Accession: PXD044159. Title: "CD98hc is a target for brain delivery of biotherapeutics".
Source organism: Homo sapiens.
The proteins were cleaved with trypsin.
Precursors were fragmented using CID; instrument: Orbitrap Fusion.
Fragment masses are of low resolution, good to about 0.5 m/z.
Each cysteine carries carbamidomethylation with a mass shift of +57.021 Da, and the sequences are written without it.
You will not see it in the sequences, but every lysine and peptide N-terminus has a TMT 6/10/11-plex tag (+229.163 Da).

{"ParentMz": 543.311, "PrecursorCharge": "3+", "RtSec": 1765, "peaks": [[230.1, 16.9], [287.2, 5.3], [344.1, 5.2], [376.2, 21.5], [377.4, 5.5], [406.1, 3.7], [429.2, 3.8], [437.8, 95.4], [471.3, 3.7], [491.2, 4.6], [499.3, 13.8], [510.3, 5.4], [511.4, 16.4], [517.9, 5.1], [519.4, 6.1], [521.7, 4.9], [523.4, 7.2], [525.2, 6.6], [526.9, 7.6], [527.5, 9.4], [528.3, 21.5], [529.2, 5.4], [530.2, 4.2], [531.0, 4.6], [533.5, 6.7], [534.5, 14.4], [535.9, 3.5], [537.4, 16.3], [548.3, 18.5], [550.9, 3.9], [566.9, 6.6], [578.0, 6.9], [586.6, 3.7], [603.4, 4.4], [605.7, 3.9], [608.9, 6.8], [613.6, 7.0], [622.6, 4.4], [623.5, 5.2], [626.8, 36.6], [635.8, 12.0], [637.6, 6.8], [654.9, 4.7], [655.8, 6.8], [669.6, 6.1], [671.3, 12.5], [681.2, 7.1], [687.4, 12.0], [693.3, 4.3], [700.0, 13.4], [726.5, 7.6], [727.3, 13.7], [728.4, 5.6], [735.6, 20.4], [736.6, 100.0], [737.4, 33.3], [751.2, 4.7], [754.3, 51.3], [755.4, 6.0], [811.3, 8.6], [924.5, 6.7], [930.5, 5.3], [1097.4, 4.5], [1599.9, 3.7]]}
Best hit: GPSGPQ[Deamidated]GIRGDK
Assignment confidence: 0.99
PTMs: deamidation on Q6
Formula: C64[13C]8H120N18[15N]2O22
Intensity explained: 43%
Backbone bonds with an ion: 9 of 11
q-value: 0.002
From protein: Collagen alpha-2(I) chain (COL1A2, P08123)
Position in protein: 997-1008
Measured neutral mass: 1626.911 Da
Order taken from the database: P2-S3, P5-Q6
Matched peaks: 376.2: y1, 491.2: y2, 548.3: y3, 437.8: y6 2+, 550.9: y8 2+, 671.3: y11 2+, 287.2: b1, 471.3: b3, 528.3: b4, 754.3: b6, 811.3: b7, 924.5: b8, 626.8: b11 2+, 687.4: y4-NH3, 510.3: b4-H2O, 537.4: precursor-H2O 3+, 377.4: y1 isotope, 529.2: b4 isotope, 755.4: b6 isotope